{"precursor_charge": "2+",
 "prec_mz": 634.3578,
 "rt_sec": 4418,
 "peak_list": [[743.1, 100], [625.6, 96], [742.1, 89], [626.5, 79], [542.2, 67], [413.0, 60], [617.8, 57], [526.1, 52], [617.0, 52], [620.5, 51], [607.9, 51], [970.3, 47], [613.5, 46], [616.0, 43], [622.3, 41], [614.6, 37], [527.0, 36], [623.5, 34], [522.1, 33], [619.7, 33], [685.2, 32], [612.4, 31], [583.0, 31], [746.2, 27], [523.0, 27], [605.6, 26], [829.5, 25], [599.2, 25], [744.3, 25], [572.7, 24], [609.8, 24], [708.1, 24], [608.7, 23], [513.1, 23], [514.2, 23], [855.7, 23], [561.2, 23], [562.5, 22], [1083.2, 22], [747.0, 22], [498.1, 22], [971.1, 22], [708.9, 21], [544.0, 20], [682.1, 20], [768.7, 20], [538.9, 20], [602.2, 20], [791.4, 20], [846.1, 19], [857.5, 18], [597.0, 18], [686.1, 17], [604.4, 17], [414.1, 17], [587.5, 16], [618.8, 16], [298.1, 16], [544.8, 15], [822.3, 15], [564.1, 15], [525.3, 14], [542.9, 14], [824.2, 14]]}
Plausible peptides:
1. LAIDIGYSFLR (prob. 98%)
Monoisotopic mass: 1266.6972 Da
Precursor error: +3.0 ppm
Intensity explained: 26%
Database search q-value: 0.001
Observed mass: 1266.701 Da
Order not shown by the fragments: L1-A2, S8-R11
Peak identities:
742.1 → y6
542.2 → y9++
413.0 → b4
526.1 → b5
970.3 → y8
522.1 → y4
685.2 → y5
583.0 → b6
746.2 → b7
498.1 → a5
971.1 → y8 13C
686.1 → y5 13C
414.1 → b4 13C
298.1 → b3

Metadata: Protease: trypsin. Note that fragmentation was by CID. Fragments were measured at unit resolution, so match them within 0.5 m/z.